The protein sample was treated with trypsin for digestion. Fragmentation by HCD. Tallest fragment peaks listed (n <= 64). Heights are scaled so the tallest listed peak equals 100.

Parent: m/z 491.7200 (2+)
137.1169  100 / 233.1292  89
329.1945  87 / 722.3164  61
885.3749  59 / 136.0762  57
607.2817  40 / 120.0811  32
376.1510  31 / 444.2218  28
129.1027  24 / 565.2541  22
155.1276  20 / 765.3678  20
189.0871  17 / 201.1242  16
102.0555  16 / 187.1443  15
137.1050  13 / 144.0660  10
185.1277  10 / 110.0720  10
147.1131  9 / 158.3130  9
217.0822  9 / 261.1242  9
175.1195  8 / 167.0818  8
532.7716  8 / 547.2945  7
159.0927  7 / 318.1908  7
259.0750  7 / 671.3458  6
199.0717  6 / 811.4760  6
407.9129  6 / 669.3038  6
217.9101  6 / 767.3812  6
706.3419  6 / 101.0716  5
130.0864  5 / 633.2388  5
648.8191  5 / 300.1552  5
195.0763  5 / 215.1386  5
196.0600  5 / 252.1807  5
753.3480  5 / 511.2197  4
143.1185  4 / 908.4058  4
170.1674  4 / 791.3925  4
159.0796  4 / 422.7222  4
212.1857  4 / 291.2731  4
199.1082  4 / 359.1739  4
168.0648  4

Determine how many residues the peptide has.
A total of 8 residues.

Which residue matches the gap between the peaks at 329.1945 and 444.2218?
The two peaks differ by 115.0273; this matches asparagine (N) with deamidation, residue mass 115.0269.

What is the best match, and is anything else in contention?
{"PYDYN[Deamidated]GPR": 0.99}

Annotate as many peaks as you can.
175.1195 y1+, 329.1945 y3+, 444.2218 y4+, 607.2817 y5+, 722.3164 y6+, 885.3749 y7+, 261.1242 b2+, 376.1510 b3+, 233.1292 a2+, 136.0762 immonium Y

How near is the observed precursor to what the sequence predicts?
Error in ppm: +6.3 (calculated m/z 491.7169).

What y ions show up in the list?
y1, y3, y4, y5, y6 and y7.

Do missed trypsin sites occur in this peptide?
None were missed.